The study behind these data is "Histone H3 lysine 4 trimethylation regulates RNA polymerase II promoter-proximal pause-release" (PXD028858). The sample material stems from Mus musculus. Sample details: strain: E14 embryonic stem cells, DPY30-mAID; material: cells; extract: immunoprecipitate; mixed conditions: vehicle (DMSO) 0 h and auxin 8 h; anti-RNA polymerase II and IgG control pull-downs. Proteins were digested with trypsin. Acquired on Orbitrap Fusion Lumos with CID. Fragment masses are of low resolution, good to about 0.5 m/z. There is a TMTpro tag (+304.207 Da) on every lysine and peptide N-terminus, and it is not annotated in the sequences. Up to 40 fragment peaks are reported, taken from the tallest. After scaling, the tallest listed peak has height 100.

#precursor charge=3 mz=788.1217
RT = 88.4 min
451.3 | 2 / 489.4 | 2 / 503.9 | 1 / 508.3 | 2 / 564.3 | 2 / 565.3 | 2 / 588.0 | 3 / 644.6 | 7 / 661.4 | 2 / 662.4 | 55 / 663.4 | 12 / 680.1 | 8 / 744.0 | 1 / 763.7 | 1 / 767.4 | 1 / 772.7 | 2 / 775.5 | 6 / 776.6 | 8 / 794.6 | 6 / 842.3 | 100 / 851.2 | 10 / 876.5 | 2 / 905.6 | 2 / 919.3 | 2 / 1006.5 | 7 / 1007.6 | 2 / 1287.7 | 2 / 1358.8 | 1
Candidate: DITAEATPALAQTLPGGK
Certainty: 0.99
Close rivals: none found
Modifications: only the fixed ones
Share of listed intensity explained: 90%
Cleavages seen: 9 of 17
Source protein: A-kinase anchor protein 12 (Akap12, Q9WTQ5)
Residues: 920-937
Precursor neutral mass: 2361.343 Da
Order taken from the database: D1-T7, P8-A9, P15-G16
Identified fragments: 451.3 y1, 508.3 y2, 588.0 b9++, 644.6 b10++, 662.4 y4, 663.4 y4 M+1, 680.1 b11++, 775.5 y5, 794.6 b13++, 842.3 b14-H2O++, 851.2 b14++, 876.5 y6, 1006.5 b7, 1007.6 b7 M+1, 1287.7 b10, 1358.8 b11